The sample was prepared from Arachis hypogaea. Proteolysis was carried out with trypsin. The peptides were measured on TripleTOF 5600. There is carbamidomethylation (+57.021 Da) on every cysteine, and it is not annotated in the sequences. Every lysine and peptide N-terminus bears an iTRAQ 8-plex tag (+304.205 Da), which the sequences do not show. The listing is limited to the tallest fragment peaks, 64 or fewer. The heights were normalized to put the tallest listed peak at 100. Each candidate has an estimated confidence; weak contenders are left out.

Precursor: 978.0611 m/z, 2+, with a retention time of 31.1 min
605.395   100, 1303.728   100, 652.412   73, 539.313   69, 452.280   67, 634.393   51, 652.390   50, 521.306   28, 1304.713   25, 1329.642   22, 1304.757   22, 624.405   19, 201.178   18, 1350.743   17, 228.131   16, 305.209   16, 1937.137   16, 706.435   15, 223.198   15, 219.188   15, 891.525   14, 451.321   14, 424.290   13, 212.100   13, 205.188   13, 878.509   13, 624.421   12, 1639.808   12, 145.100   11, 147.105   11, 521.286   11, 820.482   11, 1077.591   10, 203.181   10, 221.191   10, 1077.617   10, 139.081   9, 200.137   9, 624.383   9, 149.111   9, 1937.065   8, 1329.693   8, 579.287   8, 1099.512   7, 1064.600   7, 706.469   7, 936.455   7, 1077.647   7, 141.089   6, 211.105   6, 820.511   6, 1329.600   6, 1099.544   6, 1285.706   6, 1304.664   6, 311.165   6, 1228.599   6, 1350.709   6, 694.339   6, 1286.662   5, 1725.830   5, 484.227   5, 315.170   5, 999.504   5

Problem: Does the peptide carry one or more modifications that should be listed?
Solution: Modifications to report: none.

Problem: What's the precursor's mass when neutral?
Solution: The m/z less the proton mass (1.00728), all multiplied by 2, is 1954.108 Da.

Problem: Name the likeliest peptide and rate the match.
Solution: FSIPEWANTPGK (prob. 99%)

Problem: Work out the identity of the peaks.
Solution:
m/z 424.290: a(1)
m/z 451.321: y(1)
m/z 452.280: b(1)
m/z 521.306: b(2)-H2O
m/z 539.313: b(2)
m/z 605.395: y(3)
m/z 624.405: a(3)
m/z 634.393: b(3)-H2O
m/z 652.390: b(3)
m/z 706.435: y(4)
m/z 820.482: y(5)
m/z 878.509: b(5)
m/z 891.525: y(6)
m/z 1077.591: y(7)
m/z 1285.706: y(9)-H2O
m/z 1286.662: y(9)-NH3
m/z 1350.709: b(9)